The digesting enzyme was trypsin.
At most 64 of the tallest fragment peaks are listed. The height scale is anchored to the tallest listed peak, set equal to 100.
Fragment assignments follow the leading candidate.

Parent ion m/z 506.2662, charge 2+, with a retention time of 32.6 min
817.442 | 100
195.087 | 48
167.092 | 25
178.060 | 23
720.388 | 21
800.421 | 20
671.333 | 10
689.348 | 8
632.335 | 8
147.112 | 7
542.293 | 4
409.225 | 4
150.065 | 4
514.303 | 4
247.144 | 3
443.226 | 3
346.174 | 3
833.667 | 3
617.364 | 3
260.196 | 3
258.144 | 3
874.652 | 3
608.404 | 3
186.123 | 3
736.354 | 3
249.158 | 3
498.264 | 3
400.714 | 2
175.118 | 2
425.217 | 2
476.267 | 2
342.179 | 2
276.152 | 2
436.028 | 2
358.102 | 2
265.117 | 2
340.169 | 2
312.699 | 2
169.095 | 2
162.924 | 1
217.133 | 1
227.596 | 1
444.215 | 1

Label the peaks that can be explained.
{"147.112": "y1 +K", "276.152": "y2 +E", "476.267": "y4 +TV", "720.388": "y6 +PF", "817.442": "y7 +P", "409.225": "y7++", "195.087": "b2 +GH", "258.144": "y2-H2O", "800.421": "y7-NH3", "400.714": "y7-NH3++", "167.092": "a2", "342.179": "internal PPF", "346.174": "internal PFT", "443.226": "internal PPFT", "542.293": "internal PPFTV", "671.333": "internal PPFTVE"}

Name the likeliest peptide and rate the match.
GHPPFTVEK (prob. 0.99)

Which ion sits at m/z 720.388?
m/z 720.388 is identified as y6, representing the last 6 residues (PFTVEK), charge 1+.

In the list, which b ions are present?
b2.